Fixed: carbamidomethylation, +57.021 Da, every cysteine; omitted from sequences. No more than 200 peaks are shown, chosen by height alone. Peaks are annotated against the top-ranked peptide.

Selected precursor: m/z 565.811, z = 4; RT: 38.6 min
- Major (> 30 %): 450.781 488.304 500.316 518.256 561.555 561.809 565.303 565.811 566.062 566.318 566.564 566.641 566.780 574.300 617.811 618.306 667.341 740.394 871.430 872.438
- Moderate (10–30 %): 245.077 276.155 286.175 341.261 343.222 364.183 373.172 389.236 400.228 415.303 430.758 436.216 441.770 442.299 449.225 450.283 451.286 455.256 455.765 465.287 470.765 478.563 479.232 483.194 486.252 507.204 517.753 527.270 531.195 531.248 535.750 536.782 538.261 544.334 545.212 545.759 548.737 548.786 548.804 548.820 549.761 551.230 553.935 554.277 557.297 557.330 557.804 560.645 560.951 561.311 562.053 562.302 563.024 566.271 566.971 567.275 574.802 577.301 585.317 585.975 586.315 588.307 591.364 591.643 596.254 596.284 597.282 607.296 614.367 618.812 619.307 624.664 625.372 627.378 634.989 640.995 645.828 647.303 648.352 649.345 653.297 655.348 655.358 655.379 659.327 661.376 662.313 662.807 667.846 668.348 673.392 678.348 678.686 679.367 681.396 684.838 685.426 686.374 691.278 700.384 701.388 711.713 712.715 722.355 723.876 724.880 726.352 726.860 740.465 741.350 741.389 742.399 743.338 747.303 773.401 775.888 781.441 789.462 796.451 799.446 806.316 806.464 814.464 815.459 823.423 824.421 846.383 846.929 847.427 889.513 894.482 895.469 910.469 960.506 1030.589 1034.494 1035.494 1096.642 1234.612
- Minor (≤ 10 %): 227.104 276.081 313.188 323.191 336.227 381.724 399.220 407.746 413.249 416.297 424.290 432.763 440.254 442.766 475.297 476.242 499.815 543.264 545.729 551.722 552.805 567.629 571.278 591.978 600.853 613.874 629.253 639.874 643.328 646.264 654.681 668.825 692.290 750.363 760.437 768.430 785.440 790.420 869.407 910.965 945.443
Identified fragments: y2 = 276.155; y5²⁺ = 313.188; b3 = 341.261; int SLY = 364.183; int KDE = 373.172; y3 = 389.236; b7-NH3²⁺ = 399.220; b4-H2O = 424.290; y7²⁺ = 436.216; b4 = 442.299; b8-NH3²⁺ = 455.765; int KDEI = 486.252; y4 = 488.304; y8²⁺ = 517.753; b10-NH3²⁺ = 548.820; b10²⁺ = 557.330; parent-H2O⁴⁺ = 561.311; parent-NH3⁴⁺ = 561.555; parent-NH3⁴⁺+i = 561.809; parent⁴⁺ = 565.811; parent⁴⁺+i = 566.062; parent⁴⁺+2i = 566.318; parent⁴⁺+3i = 566.564; y9²⁺ = 574.300; y9²⁺+i = 574.802; b15³⁺ = 591.643; b15³⁺+i = 591.978; b11²⁺ = 613.874; y10²⁺ = 617.811; b16³⁺ = 624.664; y5 = 625.372; y11²⁺ = 667.341; y11²⁺+i = 667.846; y11²⁺+2i = 668.348; y17³⁺ = 678.348; b6 = 685.426; y12²⁺ = 723.876; y6 = 740.394; b7-H2O = 796.451; b7 = 814.464; y7 = 871.430; y7+i = 872.438; y16²⁺ = 960.506; y8 = 1034.494; y8+i = 1035.494; b10-NH3 = 1096.642; y10 = 1234.612
First choice: KVITKDEIVSLYMDHVLEK (99%)
Mods: none | Elemental formula: C102H170N24O31S | Theoretical neutral mass: 2259.2185 Da | Bond coverage: 15 of 18 | Neutral mass: 2259.215 Da

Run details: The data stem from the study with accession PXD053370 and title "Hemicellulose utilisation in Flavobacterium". The analysed material came from Flavobacterium sp. F52. Recorded for this sample: strain: DSM2064 (UW101); material: whole cells; medium: minimal A medium with xyloglucan. Digested with trypsin. Spectrometer: Orbitrap Fusion.